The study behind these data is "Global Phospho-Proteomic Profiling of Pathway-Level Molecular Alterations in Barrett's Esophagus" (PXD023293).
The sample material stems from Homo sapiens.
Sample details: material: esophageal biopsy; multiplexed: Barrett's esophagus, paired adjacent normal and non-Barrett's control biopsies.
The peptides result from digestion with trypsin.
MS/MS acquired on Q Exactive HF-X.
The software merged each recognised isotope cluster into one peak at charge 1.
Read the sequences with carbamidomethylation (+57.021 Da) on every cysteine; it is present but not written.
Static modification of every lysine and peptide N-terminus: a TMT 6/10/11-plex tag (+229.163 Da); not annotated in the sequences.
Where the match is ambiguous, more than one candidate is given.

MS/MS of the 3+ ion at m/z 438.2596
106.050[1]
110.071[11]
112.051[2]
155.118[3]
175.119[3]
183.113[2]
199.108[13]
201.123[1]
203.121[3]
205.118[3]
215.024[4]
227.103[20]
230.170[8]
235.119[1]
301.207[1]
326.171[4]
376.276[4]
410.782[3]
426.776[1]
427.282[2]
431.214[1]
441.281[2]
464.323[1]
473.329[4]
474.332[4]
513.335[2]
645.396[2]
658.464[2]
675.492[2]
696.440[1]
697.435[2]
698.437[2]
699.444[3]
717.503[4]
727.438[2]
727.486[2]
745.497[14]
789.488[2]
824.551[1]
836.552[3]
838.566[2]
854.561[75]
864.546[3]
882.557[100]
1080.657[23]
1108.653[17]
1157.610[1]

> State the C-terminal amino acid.
S, that is, serine.

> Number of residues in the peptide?
Residues: 8.

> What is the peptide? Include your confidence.
AKSHPEVS
Confidence in the match: confident, 99%

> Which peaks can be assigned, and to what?
y1 (106.050), imm. H (110.071), internal PE-CO (199.108), y2 (205.118), internal PE (227.103), cleaved tag (230.170), internal HP (235.119), b1 (301.207), internal PEV (326.171), y4 (431.214), b2 (658.464), a3 (717.503), b3-H2O (727.486), b3 (745.497), a4 (854.561), b4-H2O (864.546), b4 (882.557), a6 (1080.657), b6 (1108.653)

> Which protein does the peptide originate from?
Mucin-5AC (MUC5AC, P98088), residues 1794 to 1801.

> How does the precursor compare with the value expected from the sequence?
Theoretical m/z 438.2590; mass error +1.3 ppm.

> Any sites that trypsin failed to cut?
1 in total, after K2.

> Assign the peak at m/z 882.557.
It is b4 at m/z 882.557: the first 4 residues (AKSH), charge 1+.